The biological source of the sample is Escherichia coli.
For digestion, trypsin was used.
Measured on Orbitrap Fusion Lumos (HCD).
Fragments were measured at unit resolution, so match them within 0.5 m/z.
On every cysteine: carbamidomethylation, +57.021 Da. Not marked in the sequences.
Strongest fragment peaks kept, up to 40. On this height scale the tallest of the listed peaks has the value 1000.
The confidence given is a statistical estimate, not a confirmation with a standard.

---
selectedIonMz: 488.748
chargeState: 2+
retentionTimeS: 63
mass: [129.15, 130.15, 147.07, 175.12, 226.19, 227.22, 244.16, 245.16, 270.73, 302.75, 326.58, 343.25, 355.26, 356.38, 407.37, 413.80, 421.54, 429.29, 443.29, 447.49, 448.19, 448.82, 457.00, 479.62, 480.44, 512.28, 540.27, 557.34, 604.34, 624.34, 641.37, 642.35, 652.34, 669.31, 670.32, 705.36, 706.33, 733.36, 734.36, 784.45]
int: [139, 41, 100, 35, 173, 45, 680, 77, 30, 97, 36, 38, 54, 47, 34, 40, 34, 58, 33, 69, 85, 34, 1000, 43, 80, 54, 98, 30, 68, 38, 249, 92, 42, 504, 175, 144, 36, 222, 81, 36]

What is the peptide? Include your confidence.
RSVNM[Oxidation]EPK [near certain]

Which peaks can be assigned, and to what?
129.15 [a(1) or y(1)-H2O], 147.07 [y(1)], 226.19 [y(2)-H2O or b(2)-H2O], 244.16 [y(2) or b(2)], 302.75 [b(5)^2+], 343.25 [b(3)], 355.26 [y(3)-H2O], 429.29 [a(4)], 604.34 [b(5)], 705.36 [a(6)], 733.36 [y(6) or b(6)]

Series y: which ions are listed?
y1.

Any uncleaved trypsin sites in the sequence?
Yes, 1: after R1.

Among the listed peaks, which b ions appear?
b3 and b5.